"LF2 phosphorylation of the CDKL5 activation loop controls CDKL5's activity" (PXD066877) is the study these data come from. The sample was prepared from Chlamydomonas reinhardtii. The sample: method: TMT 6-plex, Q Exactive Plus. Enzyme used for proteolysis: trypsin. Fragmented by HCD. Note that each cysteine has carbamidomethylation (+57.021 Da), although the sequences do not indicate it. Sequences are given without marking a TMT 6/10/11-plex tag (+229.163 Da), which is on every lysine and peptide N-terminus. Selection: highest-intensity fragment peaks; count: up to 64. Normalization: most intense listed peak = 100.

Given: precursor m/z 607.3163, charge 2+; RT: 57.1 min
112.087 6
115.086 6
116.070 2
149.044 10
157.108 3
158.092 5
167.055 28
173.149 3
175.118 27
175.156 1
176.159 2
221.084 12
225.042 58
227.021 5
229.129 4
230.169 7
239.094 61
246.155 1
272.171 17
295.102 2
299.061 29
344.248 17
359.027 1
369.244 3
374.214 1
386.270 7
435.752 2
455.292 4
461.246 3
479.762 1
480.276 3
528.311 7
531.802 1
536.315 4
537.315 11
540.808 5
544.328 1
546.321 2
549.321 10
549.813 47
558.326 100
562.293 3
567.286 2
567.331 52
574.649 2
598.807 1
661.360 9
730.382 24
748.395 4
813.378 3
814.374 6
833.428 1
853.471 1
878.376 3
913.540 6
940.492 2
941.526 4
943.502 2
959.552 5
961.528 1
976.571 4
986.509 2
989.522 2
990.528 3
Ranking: {"RS(+79.97)VTSGAAR": 0.99}
Monoisotopic mass: 1212.6179 Da | Mass error: +0.1 ppm | Bond coverage: 7 of 8 | From protein: Uncharacterized protein (CHLRE_04g228550v5, A0A2K3DUU5) | Protein positions: 1179-1187 | Species: Chlamydomonas reinhardtii | Precursor neutral mass: 1212.618 Da
Fragment annotation: 175.118 y1+, 246.155 y2+, 374.214 y4+, 461.246 y5+, 562.293 y6+, 661.360 y7+, 386.270 b1+, 157.108 y1-H2O+, 158.092 y1-NH3+, 229.129 y2-NH3+, 730.382 y8-H3PO4+, 455.292 b2-H3PO4+, 435.752 b7-H3PO4++, 941.526 b8-H3PO4+, 558.326 precursor-H3PO4++, 598.807 precursor-NH3++, 112.087 imm R-NH3, 230.169 cleaved tag